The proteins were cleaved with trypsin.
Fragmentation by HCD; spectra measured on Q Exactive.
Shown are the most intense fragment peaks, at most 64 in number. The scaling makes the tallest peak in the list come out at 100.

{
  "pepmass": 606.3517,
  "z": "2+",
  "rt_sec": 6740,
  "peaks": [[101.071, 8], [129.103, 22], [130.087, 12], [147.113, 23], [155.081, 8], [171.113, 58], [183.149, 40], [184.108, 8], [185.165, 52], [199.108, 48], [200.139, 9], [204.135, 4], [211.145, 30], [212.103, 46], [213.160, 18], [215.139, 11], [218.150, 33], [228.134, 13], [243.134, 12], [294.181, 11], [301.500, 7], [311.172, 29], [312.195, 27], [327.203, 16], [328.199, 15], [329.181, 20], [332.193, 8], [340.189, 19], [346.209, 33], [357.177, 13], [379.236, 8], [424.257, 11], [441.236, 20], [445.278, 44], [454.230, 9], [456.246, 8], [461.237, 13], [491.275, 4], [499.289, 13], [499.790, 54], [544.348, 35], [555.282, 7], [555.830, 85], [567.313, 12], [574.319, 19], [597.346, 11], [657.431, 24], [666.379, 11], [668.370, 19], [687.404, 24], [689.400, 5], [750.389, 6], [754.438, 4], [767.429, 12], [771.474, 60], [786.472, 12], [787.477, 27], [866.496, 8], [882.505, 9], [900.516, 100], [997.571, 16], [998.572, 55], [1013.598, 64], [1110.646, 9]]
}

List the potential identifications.
TPLENLVVQAK
Chance of being right: 0.99

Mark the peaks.
* 147.113 = y1 +K
* 218.150 = y2 +A
* 346.209 = y3 +Q
* 445.278 = y4 +V
* 544.348 = y5 +V
* 657.431 = y6 +L
* 771.474 = y7 +N
* 900.516 = y8 +E
* 1013.598 = y9 +L
* 1110.646 = y10 +P
* 555.830 = y10++
* 199.108 = b2 +TP
* 312.195 = b3 +L
* 441.236 = b4 +E
* 555.282 = b5 +N
* 668.370 = b6 +L
* 767.429 = b7 +V
* 866.496 = b8 +V
* 129.103 = y1-H2O
* 130.087 = y1-NH3
* 200.139 = y2-H2O
* 328.199 = y3-H2O
* 329.181 = y3-NH3
* 882.505 = y8-H2O
* 294.181 = b3-H2O
* 171.113 = a2
* 597.346 = parent-H2O++
* 183.149 = int. PL-CO
* 211.145 = int. PL
* 215.139 = int. LE-CO
* 228.134 = int. NL
* 243.134 = int. LE
* 327.203 = int. NLV
* 340.189 = int. PLE
* 357.177 = int. LEN
* 454.230 = int. PLEN
* 456.246 = int. ENLV
* 567.313 = int. PLENL
* 666.379 = int. PLENLV
* 101.071 = Imm-Q
Looks chimeric with: IVPNVLLEQGK/2 at m/z 605.36, with y2 204.135, b2 213.160, y3 332.193, b4 424.257, y4 461.237, y5 574.319, y6 687.404, y7 786.472, y9 997.571